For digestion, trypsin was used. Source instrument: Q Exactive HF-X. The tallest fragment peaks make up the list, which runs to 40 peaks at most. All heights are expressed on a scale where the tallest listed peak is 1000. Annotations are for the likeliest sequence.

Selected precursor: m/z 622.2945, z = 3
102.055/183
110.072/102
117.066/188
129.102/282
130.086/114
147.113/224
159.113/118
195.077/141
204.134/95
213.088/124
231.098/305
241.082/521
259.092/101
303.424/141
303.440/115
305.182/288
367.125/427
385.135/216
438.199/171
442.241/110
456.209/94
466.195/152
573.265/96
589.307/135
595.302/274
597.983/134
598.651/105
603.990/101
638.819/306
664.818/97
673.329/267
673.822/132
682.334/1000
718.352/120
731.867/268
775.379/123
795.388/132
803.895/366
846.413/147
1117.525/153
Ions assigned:
y1+	147.113
y2+	204.134
y3+	305.182
y4+	442.241
y5+	589.307
y6+	718.352
y7+	846.413
y10++	595.302
y11++	638.819
y12++	682.334
y13++	731.867
y14++	775.379
y15++	803.895
b2+	259.092
y1-H2O+	129.102
y1-NH3+	130.086
y12-H2O++	673.329
y12-NH3++	673.822
y15-NH3++	795.388
b2-H2O+	241.082
b4-H2O+	385.135
a1+	102.055
a2+	231.098
imm H	110.072
Proposed peptide: EEGSVSSGTK(+57.02)QEFHTGK, probability 0.70